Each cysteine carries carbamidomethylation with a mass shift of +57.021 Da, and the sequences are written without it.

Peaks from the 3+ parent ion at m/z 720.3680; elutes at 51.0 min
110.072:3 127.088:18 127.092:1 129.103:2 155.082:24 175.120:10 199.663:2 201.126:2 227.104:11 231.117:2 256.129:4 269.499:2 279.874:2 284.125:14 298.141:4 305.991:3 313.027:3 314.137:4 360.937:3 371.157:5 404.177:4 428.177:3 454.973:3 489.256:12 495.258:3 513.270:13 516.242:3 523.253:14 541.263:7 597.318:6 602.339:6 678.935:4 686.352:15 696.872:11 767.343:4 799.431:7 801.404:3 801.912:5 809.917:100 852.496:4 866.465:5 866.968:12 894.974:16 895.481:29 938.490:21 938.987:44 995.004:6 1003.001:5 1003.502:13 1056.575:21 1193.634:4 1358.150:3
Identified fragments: y1 +R at 175.120, y3 +WQ at 489.256, y4 +L at 602.339, y6 +HL at 852.496, y8 +GF at 1056.575, y9 +H at 1193.634, y9++ at 597.318, y11++ +AQ at 696.872, y13++ +PE at 809.917, y14++ +L at 866.465, y15++ +G at 894.974, y16++ +S at 938.490, y17++ +E at 1003.001, b2 +GP at 155.082, b3 +E at 284.125, b4 +S at 371.157, b5 +G at 428.177, b6 +L at 541.263, b8 +PE at 767.343, y13-NH3++ at 801.404, b6-H2O at 523.253, a2 at 127.088, a3 at 256.129, a6 at 513.270, int(PE) at 227.104, int(PEA) at 298.141, int(PES) at 314.137, immonium H at 110.072, y13-NH3++ M+1 at 801.912, y15++ M+1 at 895.481, y16++ M+1 at 938.987, y17++ M+1 at 1003.502
Leading candidate: GPESGLPEAQHGFHLLWQR
How sure: 0.99
PTMs: none
Formula: C98H143N29O27
Calculated monoisotopic mass: 2158.0708 Da
Error: +5.3 ppm
Matched intensity: 84%
Protein match: KICSTOR complex protein kaptin (KPTN, Q9Y664)
Position in protein: 342-360
Organism: Homo sapiens
Precursor neutral mass: 2158.082 Da
Stretches of unproven order: G1-P2, P7-E8, A9-Q10, G12-F13, H14-L15, W17-Q18

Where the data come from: Source organism: Homo sapiens. The sample was digested using trypsin. Fragmentation was carried out by HCD.